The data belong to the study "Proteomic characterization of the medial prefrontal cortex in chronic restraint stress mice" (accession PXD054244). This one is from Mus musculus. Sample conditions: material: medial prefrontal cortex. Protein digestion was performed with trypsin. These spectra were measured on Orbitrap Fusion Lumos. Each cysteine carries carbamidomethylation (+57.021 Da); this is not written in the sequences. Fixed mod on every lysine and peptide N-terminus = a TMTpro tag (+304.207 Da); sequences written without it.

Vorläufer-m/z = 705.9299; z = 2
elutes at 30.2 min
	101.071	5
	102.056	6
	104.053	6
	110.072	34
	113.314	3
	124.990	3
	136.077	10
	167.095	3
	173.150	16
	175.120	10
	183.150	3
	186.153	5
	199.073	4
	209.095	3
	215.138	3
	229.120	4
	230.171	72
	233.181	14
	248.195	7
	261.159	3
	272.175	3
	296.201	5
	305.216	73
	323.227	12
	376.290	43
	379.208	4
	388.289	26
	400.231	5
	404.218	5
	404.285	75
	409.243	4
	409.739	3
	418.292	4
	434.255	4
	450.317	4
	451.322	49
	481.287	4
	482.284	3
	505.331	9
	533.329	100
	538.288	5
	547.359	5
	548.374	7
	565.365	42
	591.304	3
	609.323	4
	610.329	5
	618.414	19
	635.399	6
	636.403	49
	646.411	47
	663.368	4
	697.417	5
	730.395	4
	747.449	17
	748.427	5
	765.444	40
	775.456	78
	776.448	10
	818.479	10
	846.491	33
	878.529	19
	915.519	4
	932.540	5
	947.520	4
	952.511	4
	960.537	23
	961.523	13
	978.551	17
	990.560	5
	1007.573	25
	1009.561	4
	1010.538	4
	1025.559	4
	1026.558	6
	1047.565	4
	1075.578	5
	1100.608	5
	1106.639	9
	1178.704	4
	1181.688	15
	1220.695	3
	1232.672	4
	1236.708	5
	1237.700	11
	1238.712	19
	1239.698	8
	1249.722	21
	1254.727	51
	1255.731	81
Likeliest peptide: VEIEANK (confidence 0.99)
Formula: C50[13C]14H109N11[15N]4O19
Precursor mass error: +5.5 ppm
Explained intensity: 52%
Protein match: PDZ domain-containing protein 8 (Pdzd8, B9EJ80)
Organism: Mus musculus
Precursor neutral mass: 1409.845 Da
Fragment assignments: y1 at 451.32, y2 at 565.37, y3 at 636.40, y4 at 765.44, y5 at 878.53, y6 at 1007.57, b1 at 404.29, b2 at 533.33, b3 at 646.41, b4 at 775.46, b5 at 846.49, b6 at 960.54, y2-H2O at 547.36, a1 at 376.29, a2 at 505.33, a3 at 618.41, a6 at 932.54, precursor-NH3++ at 697.42, immonium E at 102.06, tag ion at 305.22